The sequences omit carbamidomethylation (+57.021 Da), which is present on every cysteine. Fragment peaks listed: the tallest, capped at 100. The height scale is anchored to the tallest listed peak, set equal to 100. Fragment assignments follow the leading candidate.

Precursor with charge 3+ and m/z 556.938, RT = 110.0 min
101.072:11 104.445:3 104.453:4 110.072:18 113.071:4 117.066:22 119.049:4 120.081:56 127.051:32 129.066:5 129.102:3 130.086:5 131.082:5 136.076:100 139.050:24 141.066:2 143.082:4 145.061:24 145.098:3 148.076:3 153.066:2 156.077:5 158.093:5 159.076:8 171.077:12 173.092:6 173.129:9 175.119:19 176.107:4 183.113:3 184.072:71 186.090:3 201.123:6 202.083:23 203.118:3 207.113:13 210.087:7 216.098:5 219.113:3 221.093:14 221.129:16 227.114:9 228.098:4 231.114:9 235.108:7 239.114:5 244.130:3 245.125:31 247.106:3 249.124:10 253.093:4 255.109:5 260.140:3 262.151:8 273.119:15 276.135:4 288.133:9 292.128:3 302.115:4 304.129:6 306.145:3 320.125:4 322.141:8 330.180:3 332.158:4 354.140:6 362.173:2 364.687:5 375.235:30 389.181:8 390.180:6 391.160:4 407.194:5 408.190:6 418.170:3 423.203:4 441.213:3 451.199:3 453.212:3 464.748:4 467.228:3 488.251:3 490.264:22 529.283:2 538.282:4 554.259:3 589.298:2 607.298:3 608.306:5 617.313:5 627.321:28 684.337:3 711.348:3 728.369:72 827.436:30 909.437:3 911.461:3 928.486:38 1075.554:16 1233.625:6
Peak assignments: y1 +R 175.119; y2 +S 262.151; y3 +I 375.235; y4 +D 490.264; y5 +H 627.321; y6 +T 728.369; y6++ 364.687; y7 +V 827.436; y8 +T 928.486; y8++ 464.748; y9 +F 1075.554; y9++ 538.282; y11 +GT 1233.625; y11++ 617.313; b2 +GS 145.061; b3 +G 202.083; b4 +A 273.119; y1-NH3 158.093; y2-NH3 245.125; y6-NH3 711.348; y8-NH3 911.461; y11-H2O++ 608.306; b2-H2O 127.051; b3-H2O 184.072; b4-H2O 255.109; b5-H2O 418.170; a2 117.066; internal-GA-CO 101.072; internal-GA 129.066; internal-GT-CO 131.082; internal-GT-H2O 141.066; internal-GT 159.076; internal-TV-CO 173.129; internal-TV-H2O 183.113; internal-TV 201.123; internal-AY-CO 207.113; internal-SGA 216.098; internal-YG 221.093; internal-TF-CO 221.129; internal-TF-H2O 231.114; internal-AY 235.108; internal-TH 239.114; internal-TF 249.124; internal-HD 253.093; internal-GTF-H2O 288.133; internal-GAY 292.128; internal-YGT-H2O 304.129; internal-GTF 306.145; internal-YGT 322.141; internal-THD 354.140; internal-GTFT 407.194; internal-VTHD 453.212; internal-THDI 467.228; imm. H 110.072; imm. F 120.081; imm. Y 136.076
Candidate sequences:
#1 GSGAYGTFTVTHDISR (confident)
Modified residues: none; Calculated monoisotopic mass: 1667.7903 Da; Cleavages seen: 13 of 15; Protein match: Catalase (katA, P0A324); Position in protein: 60-75; Taxon: Bordetella bronchiseptica; Measured neutral mass: 1667.792 Da; Order not fixed by the main ion series: G1-S2, G6-T7

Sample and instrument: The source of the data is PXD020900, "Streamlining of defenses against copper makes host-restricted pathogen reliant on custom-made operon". The sample comes from Bordetella bronchiseptica. Experimental condition: material: cells; medium: Stainer-Scholte medium. The digest was prepared with trypsin. The instrument was Q Exactive.